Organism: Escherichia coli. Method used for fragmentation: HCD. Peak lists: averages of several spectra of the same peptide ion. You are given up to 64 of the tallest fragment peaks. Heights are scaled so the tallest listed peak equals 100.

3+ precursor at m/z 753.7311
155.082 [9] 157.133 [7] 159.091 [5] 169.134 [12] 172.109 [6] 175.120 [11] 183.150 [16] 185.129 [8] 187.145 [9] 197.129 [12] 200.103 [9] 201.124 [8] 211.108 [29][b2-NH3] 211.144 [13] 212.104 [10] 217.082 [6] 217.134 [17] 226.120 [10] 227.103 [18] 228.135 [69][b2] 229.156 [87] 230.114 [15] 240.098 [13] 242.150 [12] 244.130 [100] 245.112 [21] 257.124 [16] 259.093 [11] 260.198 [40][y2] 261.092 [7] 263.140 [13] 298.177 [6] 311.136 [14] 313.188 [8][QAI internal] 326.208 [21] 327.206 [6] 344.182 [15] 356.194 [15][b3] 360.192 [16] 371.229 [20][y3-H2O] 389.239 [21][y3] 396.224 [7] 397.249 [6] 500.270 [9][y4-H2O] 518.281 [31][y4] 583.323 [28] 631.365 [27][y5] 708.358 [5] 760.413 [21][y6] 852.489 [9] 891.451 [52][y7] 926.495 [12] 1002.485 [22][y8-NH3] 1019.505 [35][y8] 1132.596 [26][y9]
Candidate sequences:
* VQQAID[Carboxy]TITLLQMEIEELK	0.99
Intensity explained: 40%; Protein's organism: Escherichia coli; Order taken from the database: V1-Q2, A4-L10, L18-K19